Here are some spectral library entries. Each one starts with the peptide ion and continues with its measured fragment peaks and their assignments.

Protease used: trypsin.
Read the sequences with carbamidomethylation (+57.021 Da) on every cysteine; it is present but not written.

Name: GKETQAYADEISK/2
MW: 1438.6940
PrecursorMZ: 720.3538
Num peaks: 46
102.06 5 imm(E)
110.07 6
129.10 100 y_1-H2O
130.09 8 y_1-NH3
136.08 14 imm(Y)
147.11 23 y_1
175.12 16
186.12 44 b_2
195.11 5
210.02 6
213.12 5
234.14 50 y_2
240.13 5
245.08 6 internal DE
296.11 5
297.15 25 b_3-H2O
303.35 7
311.13 5
315.17 32 b_3
316.11 5 internal ADE
347.23 15 y_3
391.20 4
476.23 4
476.27 24 y_4
503.74 4 y_9-H2O(2+)
509.23 5
591.30 18 y_5
615.31 12 b_6
656.43 5
662.34 25 y_6
694.32 6
702.84 6
711.35 24 prec-H2O(2+)
825.40 35 y_7
849.40 5 b_8
881.38 5
896.43 53 y_8
964.44 12 b_9
973.41 6
1007.47 23 y_9-NH3
1024.49 22 y_9
1093.47 17 b_10
1125.54 41 y_10
1188.55 5 b_11-H2O
1236.57 6 y_11-H2O
1254.58 33 y_11
Estimated probability: 99%

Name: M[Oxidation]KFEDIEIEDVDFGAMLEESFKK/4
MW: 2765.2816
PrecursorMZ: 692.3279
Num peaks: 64
102.06 44 imm(E)
120.08 81 imm(F)
129.10 53 y_1-H2O
130.09 21 y_1-NH3
136.08 51
147.11 27 y_1
159.09 17
175.12 17
187.11 47 internal DV-CO
187.14 22
197.13 40
201.12 27
213.09 30
215.10 35 internal DV
215.14 63 internal IE-CO
227.07 18 internal ED-H2O
232.14 27
235.11 26 internal SF
243.13 44 internal IE
245.08 42 internal ED
276.14 27 b_2
298.14 15
320.12 20 internal DFG
326.13 15
330.13 34 internal DVD
358.16 30 internal EDI
376.68 19
392.14 15 internal FED
439.15 29
441.16 25
459.17 17 internal EDVD
492.22 36
509.31 29 y_4
524.23 31
552.23 24
570.29 19 y_10(2+)
605.31 25
638.35 30 y_5
643.83 32 y_11(2+)
665.31 15
667.27 94 b_5
701.34 42 y_12(2+)
718.39 39
750.87 24 y_13(2+)
767.39 46 y_6
780.36 64 b_6
808.39 41 y_14(2+)
831.47 30
845.40 18 b_7-CH4SO
863.90 17 y_15-H2O(2+)
864.40 26 y_15-NH3(2+)
872.91 39 y_15(2+)
879.43 17
880.48 47 y_7
881.47 16
891.39 16 b_7-H2O
909.40 100 b_7
929.45 21 y_16(2+)
1011.51 63 y_8
1081.54 20
1082.55 42 y_9
1139.57 100 y_10
1286.64 47 y_11
1401.67 36 y_12
Estimated probability: 99%